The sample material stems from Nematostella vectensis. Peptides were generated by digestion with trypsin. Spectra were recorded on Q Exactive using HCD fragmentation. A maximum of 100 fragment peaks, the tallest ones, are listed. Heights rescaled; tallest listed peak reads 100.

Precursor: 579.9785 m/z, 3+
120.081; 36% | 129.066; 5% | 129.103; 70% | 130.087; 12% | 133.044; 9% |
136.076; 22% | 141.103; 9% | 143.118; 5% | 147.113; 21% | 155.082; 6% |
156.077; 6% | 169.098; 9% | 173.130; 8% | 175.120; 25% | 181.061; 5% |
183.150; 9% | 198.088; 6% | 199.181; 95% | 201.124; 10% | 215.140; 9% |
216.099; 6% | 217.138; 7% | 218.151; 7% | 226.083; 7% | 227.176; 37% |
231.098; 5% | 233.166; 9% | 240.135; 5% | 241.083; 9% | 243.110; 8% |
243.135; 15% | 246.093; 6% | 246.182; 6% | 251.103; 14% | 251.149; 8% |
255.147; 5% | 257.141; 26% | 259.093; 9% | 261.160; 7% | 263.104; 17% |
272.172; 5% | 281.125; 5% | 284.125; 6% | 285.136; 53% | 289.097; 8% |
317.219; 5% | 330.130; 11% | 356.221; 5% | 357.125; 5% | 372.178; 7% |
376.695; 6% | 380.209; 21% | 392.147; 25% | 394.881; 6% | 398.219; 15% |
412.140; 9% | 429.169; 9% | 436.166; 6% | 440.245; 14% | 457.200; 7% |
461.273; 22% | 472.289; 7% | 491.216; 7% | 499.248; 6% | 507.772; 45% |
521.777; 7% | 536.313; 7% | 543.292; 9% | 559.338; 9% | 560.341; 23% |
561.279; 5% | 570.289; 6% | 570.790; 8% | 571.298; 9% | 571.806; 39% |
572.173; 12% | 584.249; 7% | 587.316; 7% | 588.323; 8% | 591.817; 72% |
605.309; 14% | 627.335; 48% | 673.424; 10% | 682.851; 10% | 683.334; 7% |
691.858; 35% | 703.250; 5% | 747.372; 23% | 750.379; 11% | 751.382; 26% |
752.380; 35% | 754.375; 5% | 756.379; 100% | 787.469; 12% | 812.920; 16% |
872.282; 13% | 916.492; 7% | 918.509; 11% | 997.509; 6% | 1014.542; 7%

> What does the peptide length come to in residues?
It has 16 residues.

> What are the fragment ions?
175.120 y1, 199.181 a2, 227.176 b2, 240.135 internal-APA, 330.130 internal-EEA, 356.221 b3, 372.178 internal-IEE, 507.772 y9^2, 543.292 y10^2, 559.338 y4, 591.817 y11^2, 627.335 y12^2, 682.851 y13-18^2, 691.858 y13^2, 747.372 y14-18^2, 756.379 y14^2, 812.920 y15^2, 997.509 y9-17, 1014.542 y9

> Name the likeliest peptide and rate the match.
1. IIEEAPAPGVSDEVRR (very strong, 99%)